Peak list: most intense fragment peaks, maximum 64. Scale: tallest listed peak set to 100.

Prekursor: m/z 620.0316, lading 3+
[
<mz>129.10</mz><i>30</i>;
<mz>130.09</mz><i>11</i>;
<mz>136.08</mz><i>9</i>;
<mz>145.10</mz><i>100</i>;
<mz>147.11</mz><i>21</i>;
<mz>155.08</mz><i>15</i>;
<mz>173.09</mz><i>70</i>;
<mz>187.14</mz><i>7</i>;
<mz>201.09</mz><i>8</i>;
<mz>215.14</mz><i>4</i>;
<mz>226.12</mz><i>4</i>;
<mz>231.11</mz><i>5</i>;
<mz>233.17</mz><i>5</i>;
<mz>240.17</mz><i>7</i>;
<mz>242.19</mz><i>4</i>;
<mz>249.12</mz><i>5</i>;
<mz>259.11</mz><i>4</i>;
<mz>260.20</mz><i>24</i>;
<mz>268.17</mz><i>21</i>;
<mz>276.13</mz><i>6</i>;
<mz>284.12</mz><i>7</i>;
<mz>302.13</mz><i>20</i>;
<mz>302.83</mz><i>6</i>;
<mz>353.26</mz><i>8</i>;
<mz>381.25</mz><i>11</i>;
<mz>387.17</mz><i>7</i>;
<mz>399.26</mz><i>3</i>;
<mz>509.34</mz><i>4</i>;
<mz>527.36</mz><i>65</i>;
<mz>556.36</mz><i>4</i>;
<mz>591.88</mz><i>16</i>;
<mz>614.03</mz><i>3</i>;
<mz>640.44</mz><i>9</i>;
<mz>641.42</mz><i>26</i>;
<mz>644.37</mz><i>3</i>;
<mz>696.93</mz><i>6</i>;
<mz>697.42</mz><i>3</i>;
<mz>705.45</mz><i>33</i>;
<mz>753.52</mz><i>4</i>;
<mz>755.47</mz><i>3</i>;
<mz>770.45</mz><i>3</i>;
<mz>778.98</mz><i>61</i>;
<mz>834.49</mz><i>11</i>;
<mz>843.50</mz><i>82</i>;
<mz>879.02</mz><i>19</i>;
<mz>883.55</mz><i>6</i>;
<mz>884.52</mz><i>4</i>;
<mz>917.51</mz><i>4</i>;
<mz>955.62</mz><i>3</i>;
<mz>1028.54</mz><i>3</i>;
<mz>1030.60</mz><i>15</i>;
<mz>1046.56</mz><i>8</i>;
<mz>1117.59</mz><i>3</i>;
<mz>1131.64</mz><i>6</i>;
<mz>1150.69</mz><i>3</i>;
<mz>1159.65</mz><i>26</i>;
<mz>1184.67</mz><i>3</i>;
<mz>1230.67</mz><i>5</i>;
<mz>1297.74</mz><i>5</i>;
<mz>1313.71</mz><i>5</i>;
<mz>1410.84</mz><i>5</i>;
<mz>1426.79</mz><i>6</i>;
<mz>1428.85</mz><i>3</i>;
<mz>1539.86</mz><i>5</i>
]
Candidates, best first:
- TAEFQVARTTLLPGLLK 99%
Mods: none | Elemental formula: C85H144N22O24 | Theoretical neutral mass: 1857.0724 Da | Share of listed intensity explained: 78% | Cleavages seen: 14 of 16 | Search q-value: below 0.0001 | Protein's organism: Mus musculus | Residues the ladder does not order: P13-G14
Peak labels: 147.11 -> y(1) | 260.20 -> y(2) | 187.14 -> y(3)^2 | 527.36 -> y(5) | 640.44 -> y(6) | 753.52 -> y(7) | 955.62 -> y(9) | 556.36 -> y(10)^2 | 591.88 -> y(11)^2 | 641.42 -> y(12)^2 | 705.45 -> y(13)^2 | 778.98 -> y(14)^2 | 843.50 -> y(15)^2 | 879.02 -> y(16)^2 | 173.09 -> b(2) | 302.13 -> b(3) | 129.10 -> y(1)-18 | 130.09 -> y(1)-17 | 242.19 -> y(2)-18 | 696.93 -> y(13)-17^2 | 834.49 -> y(15)-18^2 | 155.08 -> b(2)-18 | 284.12 -> b(3)-18 | 145.10 -> a(2) | 614.03 -> p-18^3 | 201.09 -> internal AE | 215.14 -> internal TL | 268.17 -> internal LPG | 276.13 -> internal FQ | 381.25 -> internal LLPG

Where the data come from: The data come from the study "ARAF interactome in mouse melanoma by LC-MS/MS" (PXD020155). The sample was sourced from Mus musculus. Experimental condition: strain: NRAS-mutated mouse melanoma cells; material: cultured melanoma cells; medium: HAM F-12 with 10% fetal bovine serum; extract: anti-ARAF immunoprecipitation, on-bead tryptic digest. The digestion used trypsin. The measurements used Q Exactive HF-X as the mass spectrometer and HCD for fragmentation.